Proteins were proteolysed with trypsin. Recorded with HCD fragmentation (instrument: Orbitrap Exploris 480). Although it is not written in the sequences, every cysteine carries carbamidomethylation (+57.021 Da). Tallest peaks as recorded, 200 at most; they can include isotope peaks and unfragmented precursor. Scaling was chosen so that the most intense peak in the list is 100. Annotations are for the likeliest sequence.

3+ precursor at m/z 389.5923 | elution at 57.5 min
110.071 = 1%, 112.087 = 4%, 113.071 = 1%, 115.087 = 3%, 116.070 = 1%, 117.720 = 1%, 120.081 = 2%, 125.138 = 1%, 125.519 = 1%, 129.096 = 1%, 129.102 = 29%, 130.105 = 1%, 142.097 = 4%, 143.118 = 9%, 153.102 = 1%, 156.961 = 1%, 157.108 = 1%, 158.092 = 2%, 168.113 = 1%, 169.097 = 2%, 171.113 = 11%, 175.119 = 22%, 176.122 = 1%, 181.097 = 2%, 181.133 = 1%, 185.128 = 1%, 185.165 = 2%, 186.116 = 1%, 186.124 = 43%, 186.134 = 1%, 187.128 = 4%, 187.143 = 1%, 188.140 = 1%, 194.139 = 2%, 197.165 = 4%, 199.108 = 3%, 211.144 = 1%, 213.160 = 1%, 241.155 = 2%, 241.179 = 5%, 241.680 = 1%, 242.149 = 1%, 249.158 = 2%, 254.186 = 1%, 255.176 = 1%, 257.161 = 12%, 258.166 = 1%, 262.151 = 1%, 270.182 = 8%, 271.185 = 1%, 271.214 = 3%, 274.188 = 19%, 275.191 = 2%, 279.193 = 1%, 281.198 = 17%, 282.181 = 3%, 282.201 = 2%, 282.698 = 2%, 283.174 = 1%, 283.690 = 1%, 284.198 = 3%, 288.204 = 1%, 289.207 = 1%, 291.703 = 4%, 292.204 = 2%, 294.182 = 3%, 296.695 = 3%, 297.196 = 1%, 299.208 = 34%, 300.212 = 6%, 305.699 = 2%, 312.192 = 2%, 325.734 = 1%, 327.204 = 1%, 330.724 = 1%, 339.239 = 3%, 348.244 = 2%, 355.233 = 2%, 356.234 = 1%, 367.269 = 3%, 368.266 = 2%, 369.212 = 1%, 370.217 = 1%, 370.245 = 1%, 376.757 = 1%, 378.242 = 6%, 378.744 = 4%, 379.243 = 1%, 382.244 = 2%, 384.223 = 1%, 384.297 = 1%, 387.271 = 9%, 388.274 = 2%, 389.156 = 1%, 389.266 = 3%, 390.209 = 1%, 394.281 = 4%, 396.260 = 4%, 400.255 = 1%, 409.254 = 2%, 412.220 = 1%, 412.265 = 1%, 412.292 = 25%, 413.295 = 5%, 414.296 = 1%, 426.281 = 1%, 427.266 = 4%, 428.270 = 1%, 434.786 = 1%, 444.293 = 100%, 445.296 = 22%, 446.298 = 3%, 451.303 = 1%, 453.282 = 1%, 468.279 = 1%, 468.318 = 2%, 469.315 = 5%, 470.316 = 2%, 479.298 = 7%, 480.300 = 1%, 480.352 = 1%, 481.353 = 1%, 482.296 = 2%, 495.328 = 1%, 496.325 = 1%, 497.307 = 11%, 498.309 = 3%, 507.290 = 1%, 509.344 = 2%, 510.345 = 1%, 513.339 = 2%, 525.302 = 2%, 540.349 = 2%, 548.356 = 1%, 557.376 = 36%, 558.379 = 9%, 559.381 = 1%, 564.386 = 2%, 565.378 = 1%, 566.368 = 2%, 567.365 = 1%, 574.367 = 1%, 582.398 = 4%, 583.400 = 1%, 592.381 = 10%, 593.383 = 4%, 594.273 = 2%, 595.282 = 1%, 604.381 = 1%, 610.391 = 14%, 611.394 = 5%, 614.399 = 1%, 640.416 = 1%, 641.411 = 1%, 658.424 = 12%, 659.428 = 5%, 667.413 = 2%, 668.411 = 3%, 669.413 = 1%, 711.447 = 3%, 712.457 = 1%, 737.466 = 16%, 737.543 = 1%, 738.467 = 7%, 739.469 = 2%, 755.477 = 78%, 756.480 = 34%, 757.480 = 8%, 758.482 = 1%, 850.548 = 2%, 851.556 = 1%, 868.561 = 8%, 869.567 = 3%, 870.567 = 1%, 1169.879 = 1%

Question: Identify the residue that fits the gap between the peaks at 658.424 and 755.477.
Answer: Difference 97.053, in line with proline (P) (residue mass 97.053).

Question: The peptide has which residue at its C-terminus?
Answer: It is arginine (R).

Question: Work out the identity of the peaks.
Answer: 112.087 imm R-NH3 | 143.118 a2 | 153.102 b2-H2O | 157.108 y1-H2O | 158.092 y1-NH3 | 171.113 b2 | 175.119 y1 | 176.122 y1 M+1 | 181.097 int. PT-H2O | 185.165 int. IV-CO | 186.124 int. GK | 187.128 int. GK M+1 | 194.139 y3²⁺ | 199.108 int. PT | 211.144 int. IP | 213.160 int. IV | 255.176 b5²⁺ | 257.161 y2-NH3 | 258.166 y2-NH3 M+1 | 270.182 int. GIV | 271.185 int. GIV M+1 | 271.214 a3 | 274.188 y2 | 275.191 y2 M+1 | 279.193 y5²⁺ | 281.198 b3-H2O | 282.181 b3-NH3 | 282.201 b3-H2O M+1 | 284.198 int. LGI | 294.182 int. IPT-H2O | 296.695 b6-H2O²⁺ | 297.196 b6-H2O²⁺ M+1 | 299.208 b3 | 300.212 b3 M+1 | 305.699 b6²⁺ | 312.192 int. IPT | 339.239 int. KIP | 369.212 int. PTLG | 370.245 y3-NH3 | 378.242 y7²⁺ | 378.744 y7²⁺ M+1 | 379.243 y7²⁺ M+2 | 384.297 a4 | 387.271 y3 | 388.274 y3 M+1 | 394.281 b4-H2O | 396.260 int. GKIP | 412.292 b4 | 413.295 b4 M+1 | 414.296 b4 M+2 | 426.281 y4-H2O | 427.266 y4-NH3 | 428.270 y4-NH3 M+1 | 434.786 y8²⁺ | 444.293 y4 | 445.296 y4 M+1 | 446.298 y4 M+2 | 481.353 a5 | 482.296 int. PTLGI | 509.344 b5 | 510.345 b5 M+1 | 540.349 y5-NH3 | 557.376 y5 | 558.379 y5 M+1 | 559.381 y5 M+2 | 582.398 a6 | 583.400 a6 M+1 | 592.381 b6-H2O | 593.383 b6-H2O M+1 | 610.391 b6 | 611.394 b6 M+1 | 640.416 y6-H2O | 658.424 y6 | 659.428 y6 M+1 | 737.466 y7-H2O | 738.467 y7-H2O M+1 | 739.469 y7-H2O M+2 | 755.477 y7 | 756.480 y7 M+1 | 757.480 y7 M+2 | 758.482 y7 M+3 | 850.548 y8-H2O | 851.556 y8-H2O M+1 | 868.561 y8 | 869.567 y8 M+1 | 870.567 y8 M+2

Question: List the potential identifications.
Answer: IGKIPTLGIVR (0.99)

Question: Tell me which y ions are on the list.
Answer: y1, y2, y3, y4, y5, y6, y7 and y8.

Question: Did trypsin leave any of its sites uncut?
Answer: 1, namely after K3.